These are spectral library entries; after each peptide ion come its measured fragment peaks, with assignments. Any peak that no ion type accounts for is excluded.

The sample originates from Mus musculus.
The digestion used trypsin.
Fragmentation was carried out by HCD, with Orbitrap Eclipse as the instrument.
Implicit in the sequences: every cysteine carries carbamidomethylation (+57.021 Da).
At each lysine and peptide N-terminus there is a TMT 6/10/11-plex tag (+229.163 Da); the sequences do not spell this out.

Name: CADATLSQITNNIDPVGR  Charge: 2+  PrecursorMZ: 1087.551
158.092 7 y1-NH3
169.133 15 int(PV-CO)
175.119 17 y1
197.128 12 int(PV)
213.087 4 int(DP)
215.114 6 y2-NH3
215.138 3 int(TL)
216.098 6 int(SQ)
230.170 97 whole tag
232.140 5 y2
312.155 3 int(DPV)
314.182 4 y3-NH3
362.206 13 a1
390.200 19 b1
410.250 6 y4-H2O
411.234 9 y4-NH3
428.261 100 y4
433.243 6 a2
461.237 7 b2
576.264 37 b3
647.301 14 b4
720.353 4 a5
730.337 4 b5-H2O
748.348 17 b5
833.438 3 a6
861.432 9 b6
930.452 4 b7-H2O
948.462 5 b7
1058.511 5 b8-H2O
1076.522 6 b8
1598.842 3 y15
Probability: 99%

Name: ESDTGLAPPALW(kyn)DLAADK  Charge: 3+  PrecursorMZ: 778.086
141.102 5 int(AP-CO)
169.097 11 int(AP)
195.113 9 int(PP)
201.123 7 int(DL-CO)
217.082 4 int(DT)
229.118 4 int(DL)
230.170 62 whole tag
258.108 5 int(AAD)
266.150 34 int(APP)
282.181 6 int(LAP)
331.218 5 a1
359.213 8 b1
376.276 88 y1
379.234 15 int(LAPP)
491.302 31 y2
561.271 22 b3
562.339 42 y3
569.308 10 int(PPALW(kyn))
587.282 5 int(PALW(kyn)D)
633.377 40 y4
662.319 7 b4
684.335 23 int(PPALW(kyn)D)
715.397 11 y11²⁺
719.340 66 b5
746.460 21 y5
804.429 34 a6
832.424 74 b6
861.487 17 y6
875.466 15 a7
903.461 100 b7
1034.533 5 y7-NH3
1051.561 11 y7
1168.602 4 b10
1332.736 5 y10
Probability: 90%